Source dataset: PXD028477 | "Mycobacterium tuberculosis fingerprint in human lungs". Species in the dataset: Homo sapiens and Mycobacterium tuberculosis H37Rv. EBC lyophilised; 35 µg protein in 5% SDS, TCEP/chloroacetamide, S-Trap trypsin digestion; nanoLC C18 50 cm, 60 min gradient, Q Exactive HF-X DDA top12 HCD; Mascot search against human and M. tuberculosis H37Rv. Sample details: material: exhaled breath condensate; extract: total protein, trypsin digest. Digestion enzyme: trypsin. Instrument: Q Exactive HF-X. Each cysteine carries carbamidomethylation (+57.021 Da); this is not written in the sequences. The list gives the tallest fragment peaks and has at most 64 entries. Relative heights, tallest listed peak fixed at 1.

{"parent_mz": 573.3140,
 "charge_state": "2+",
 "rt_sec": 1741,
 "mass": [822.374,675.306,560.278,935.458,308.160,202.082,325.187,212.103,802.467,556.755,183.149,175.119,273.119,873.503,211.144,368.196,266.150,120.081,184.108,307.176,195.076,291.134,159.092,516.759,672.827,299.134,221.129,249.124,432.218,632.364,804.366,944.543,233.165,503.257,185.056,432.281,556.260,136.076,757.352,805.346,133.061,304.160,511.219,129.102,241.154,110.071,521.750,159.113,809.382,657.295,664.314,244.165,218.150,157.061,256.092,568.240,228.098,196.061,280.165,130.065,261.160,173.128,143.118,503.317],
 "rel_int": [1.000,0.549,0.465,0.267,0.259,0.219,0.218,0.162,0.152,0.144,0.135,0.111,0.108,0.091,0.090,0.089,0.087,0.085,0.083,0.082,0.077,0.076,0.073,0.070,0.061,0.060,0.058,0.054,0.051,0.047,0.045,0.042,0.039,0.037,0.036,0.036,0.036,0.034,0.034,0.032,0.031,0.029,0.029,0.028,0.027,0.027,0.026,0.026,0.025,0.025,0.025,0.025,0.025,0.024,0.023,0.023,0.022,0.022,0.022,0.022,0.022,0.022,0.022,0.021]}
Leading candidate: SNAAGIEATLAK
Assignment confidence: very likely, 90%
Other candidates: nothing close
PTMs: none
Theoretical neutral mass: 1144.6088 Da
Intensity explained: 14%
Backbone bonds with an ion: 7 of 11
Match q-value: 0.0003
Source protein: Uncharacterized protein Rv0088 (Rv0088, P9WM73)
Protein positions: 203-214
Neutral mass: 1144.613 Da
Ion assignments: y2 at 218.150, y4 at 432.281, y5 at 503.317, y6 at 632.364, y8 at 802.467, y9 at 873.503, y10 at 944.543, b2 at 202.082, b3 at 273.119, y1-H2O at 129.102, b2-NH3 at 185.056, b3-NH3 at 256.092
Another precursor seems to contribute: NPLFDGAQER [z=2] - y1 at 175.119, b2 at 212.103, y2 at 304.160, b3 at 325.187, y3 at 432.218, y4 at 503.257, y5 at 560.278, y6 at 675.306, y7 at 822.374, y8 at 935.458